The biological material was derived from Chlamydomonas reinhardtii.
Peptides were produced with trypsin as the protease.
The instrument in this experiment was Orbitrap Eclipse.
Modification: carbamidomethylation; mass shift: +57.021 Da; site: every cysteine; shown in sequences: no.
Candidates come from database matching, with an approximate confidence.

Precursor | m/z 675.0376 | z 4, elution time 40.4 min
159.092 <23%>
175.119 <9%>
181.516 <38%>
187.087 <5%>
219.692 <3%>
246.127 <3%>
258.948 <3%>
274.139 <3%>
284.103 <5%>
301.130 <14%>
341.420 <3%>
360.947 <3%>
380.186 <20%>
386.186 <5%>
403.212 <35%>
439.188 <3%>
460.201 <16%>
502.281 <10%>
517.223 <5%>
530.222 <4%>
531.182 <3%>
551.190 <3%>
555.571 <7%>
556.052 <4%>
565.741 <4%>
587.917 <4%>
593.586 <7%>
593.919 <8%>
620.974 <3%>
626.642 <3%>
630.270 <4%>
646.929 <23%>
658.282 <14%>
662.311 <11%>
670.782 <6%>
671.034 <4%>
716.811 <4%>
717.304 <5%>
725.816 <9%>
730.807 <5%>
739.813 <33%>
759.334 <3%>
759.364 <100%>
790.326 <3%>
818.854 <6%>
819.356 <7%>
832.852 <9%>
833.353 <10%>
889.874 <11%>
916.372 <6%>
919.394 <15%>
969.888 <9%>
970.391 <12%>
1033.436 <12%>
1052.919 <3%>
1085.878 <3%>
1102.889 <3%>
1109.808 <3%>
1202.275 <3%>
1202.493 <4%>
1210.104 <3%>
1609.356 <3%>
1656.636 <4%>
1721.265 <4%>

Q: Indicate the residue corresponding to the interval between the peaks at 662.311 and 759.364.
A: Difference 97.053, in line with proline (P) (residue mass 97.053).

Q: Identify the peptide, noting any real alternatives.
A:
  HYDDKEAEAAQGYWNCPCVPMR | 0.99

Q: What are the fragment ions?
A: 159.092: immonium W, 175.119: y1, 301.130: b2, 380.186: y6++, 386.186: y3-NH3, 403.212: y3, 439.188: b12+++, 460.201: y7++, 502.281: y4, 517.223: y8++, 530.222: b9++, 531.182: b4, 555.571: b14+++, 565.741: b10++, 593.586: b15+++, 593.919: b15+++ iso1, 646.929: b16+++, 658.282: b12++, 662.311: y5, 670.782: precursor-NH3++++, 671.034: precursor-NH3++++ iso1, 730.807: b13-H2O++, 739.813: b13++, 759.364: y6, 832.852: b14++, 833.353: b14++ iso1, 889.874: b15++, 919.394: y7, 969.888: b16++, 970.391: b8-H2O, 1033.436: y8, 1202.493: y9-NH3

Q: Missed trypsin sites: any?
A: Missed sites: 1, after K5.

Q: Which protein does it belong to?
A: Ferredoxin-thioredoxin reductase catalytic chain, chloroplastic (CHLRE_03g193950v5, A8IWK2), residues 87 to 108.

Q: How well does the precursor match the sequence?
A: That is an error of +0.2 ppm, since the calculated m/z is 675.0374.

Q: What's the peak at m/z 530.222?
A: At m/z 530.222 the ion is b9++, which denotes the first 9 residues (HYDDKEAEA), charge 2+.